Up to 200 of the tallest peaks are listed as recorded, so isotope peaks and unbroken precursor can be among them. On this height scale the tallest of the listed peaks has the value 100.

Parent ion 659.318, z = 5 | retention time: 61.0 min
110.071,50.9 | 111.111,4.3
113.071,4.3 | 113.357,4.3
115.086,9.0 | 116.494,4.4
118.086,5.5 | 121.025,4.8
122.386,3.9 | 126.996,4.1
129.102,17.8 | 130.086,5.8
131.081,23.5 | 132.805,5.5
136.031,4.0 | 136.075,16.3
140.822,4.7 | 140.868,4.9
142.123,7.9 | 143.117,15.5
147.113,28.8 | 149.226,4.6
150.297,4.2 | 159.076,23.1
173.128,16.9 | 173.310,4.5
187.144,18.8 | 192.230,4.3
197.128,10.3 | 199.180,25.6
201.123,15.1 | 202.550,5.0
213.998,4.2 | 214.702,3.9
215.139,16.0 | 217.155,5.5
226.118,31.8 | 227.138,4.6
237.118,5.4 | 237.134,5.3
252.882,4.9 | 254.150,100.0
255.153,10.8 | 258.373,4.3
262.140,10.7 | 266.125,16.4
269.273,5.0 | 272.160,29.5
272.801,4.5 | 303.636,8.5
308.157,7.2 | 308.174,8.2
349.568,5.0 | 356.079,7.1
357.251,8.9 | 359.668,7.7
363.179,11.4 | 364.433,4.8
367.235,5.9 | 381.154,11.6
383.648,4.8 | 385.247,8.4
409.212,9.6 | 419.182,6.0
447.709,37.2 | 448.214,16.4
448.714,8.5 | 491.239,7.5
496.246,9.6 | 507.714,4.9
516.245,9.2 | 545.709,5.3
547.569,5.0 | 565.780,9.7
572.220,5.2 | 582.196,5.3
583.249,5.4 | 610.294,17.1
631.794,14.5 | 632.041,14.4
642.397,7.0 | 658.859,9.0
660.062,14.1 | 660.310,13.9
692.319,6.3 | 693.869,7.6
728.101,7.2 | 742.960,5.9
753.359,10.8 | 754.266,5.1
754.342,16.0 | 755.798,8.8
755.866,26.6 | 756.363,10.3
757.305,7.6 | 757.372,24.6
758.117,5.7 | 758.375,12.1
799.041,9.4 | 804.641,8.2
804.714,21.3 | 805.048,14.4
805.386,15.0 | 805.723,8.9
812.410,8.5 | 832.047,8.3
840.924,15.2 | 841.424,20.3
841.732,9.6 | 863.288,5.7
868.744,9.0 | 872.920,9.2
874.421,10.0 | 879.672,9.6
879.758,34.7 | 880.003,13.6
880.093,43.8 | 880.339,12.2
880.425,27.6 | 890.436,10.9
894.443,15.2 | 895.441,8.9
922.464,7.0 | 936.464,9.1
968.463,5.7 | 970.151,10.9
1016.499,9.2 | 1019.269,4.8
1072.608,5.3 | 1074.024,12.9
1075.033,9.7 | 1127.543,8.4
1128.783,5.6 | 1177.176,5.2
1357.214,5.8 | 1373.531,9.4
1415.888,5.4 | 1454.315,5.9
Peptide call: ASLLTGLPQHQN(deam)GMYGLHQDVHHFNSFDK (toss-up); else ASLLTGLPQHQNGMYGLHQ(deam)DVHHFNSFDK (long shot); else ASLLTGLPQ(deam)HQNGMYGLHQDVHHFNSFDK (long shot); else ASLLTGLPQHQ(deam)NGMYGLHQDVHHFNSFDK (long shot)
Too few site-determining ions to place the modification firmly.
Taxon: Homo sapiens
Measured neutral mass: 3291.554 Da
Peak identities for the leading candidate: b3-H2O 254.150; H immonium 110.071; y7 2+ 447.709; b3 272.160; y1 147.113; a2 131.081; b2 159.076; y1-H2O 129.102; y5 610.294; y7 2+ 13C 448.214; Y immonium 136.075; int. HQN(deam) 381.154; int. PQH 363.179; b3-H2O 13C 255.153; y2 262.140; y9 2+ 565.780; y3 409.212; y4 496.246; y8 2+ 516.245; a4 357.251; y7 2+ 13C2 448.714; b4 385.247; int. GLH 308.174; int. PQHQ 491.239; b4-H2O 367.235; y1-NH3 130.086

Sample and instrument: Organism of origin: Homo sapiens. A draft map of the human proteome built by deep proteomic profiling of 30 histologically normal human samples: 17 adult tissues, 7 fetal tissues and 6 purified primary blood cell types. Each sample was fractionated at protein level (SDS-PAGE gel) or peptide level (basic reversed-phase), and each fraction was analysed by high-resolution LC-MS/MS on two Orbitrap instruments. Sample details: clinical group: histologically normal; time: adult; material: adrenal gland; extract: SDS-PAGE gel protein fractionation; method: gel fractionation, LTQ Orbitrap Elite; fraction: 13. The digestion used trypsin. Frag. method: HCD.